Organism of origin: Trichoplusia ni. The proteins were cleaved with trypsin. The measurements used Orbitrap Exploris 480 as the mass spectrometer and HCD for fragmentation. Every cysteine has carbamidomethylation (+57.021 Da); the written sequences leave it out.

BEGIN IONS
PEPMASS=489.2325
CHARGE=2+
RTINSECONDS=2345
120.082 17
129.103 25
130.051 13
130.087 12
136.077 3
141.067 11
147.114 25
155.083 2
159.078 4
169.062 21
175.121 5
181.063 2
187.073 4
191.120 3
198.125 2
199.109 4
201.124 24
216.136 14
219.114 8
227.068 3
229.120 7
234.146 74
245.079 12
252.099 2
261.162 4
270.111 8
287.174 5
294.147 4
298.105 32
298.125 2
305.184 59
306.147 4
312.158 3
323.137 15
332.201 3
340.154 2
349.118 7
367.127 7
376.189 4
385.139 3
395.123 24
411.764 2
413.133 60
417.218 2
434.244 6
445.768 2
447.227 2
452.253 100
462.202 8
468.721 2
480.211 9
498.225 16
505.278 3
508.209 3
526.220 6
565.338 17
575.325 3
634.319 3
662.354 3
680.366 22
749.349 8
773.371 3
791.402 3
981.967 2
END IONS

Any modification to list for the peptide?
Yes. On the peptide: cyclisation to pyroglutamate on the N-terminus.

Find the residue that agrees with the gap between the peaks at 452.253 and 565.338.
Subtraction gives 113.085, which matches the residue mass of leucine or isoleucine (L/I) (113.084).

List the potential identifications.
{"(-17.03)-QGEDIFASK": 0.99}

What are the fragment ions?
F immonium (120.082) | y1-H2O (129.103) | y1-NH3 (130.087) | a2 (141.067) | y1 (147.114) | int. AS (159.078) | b2 (169.062) | int. GE (187.073) | int. FA-CO (191.120) | int. DI-CO (201.124) | y2-H2O (216.136) | int. FA (219.114) | int. ED-H2O (227.068) | int. DI (229.120) | y2 (234.146) | int. ED (245.079) | int. IF (261.162) | a3 (270.111) | y3-H2O (287.174) | b3 (298.105) | y3 (305.184) | int. FAS (306.147) | int. IFA (332.201) | int. DIF (376.189) | a4 (385.139) | b4-H2O (395.123) | b4 (413.133) | y4-H2O (434.244) | int. DIFA (447.227) | y4 (452.253) | a5 (498.225) | b5-H2O (508.209) | b5 (526.220) | y5 (565.338) | y6-H2O (662.354) | y6 (680.366) | y7-H2O (791.402)

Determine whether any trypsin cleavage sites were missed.
Missed sites: 0.